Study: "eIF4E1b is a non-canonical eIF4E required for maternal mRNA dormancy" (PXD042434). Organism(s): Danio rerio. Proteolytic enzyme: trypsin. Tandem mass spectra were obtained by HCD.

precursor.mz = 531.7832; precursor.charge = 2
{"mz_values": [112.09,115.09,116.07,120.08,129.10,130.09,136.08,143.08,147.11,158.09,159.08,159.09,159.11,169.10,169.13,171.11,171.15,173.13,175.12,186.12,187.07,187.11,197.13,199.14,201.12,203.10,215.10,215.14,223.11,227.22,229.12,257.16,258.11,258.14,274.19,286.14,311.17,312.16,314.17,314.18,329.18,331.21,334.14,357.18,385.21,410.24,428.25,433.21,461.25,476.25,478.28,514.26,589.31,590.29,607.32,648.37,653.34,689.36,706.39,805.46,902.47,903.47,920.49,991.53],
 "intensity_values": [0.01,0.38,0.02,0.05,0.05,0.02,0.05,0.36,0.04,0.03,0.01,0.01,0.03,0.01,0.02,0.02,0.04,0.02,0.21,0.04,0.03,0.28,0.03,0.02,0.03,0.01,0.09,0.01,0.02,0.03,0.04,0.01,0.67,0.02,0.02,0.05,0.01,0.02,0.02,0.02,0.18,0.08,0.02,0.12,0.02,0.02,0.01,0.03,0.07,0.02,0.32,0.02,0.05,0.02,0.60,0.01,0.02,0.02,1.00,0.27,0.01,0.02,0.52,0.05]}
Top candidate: AADVVEFGVR
Certainty: 0.99
Not ruled out: nothing close
Modified residues: none
Formula: C47H75N13O15
Error: +1.2 ppm
Share of listed intensity explained: 91%
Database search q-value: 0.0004
Assigned peaks: 706.39 is y6, 258.11 is b3, 607.32 is y5, 920.49 is y8, 115.09 is a2, 143.08 is b2, 478.28 is y4, 187.11 is DV-CO internal, 805.46 is y7, 175.12 is y1, 329.18 is a4, 357.18 is b4, 215.10 is DV internal, 331.21 is y3, 461.25 is y4-NH3, 286.14 is ADV internal, 589.31 is y5-H2O, 120.08 is F immonium, 991.53 is y9, 229.12 is VE internal, 171.15 is VV-CO internal, 158.09 is y1-NH3, 187.07 is AD internal, 201.12 is VE-CO internal, 433.21 is VEFG internal, 199.14 is VV internal, 590.29 is y5-NH3, 385.21 is ADVV internal, 314.17 is DVV internal, 314.18 is y3-NH3, 689.36 is y6-NH3, 274.19 is y2, 903.47 is y8-NH3, 334.14 is EFG internal, 159.08 is AD-CO internal, 112.09 is R-NH3 immonium, 902.47 is y8-H2O, 257.16 is y2-NH3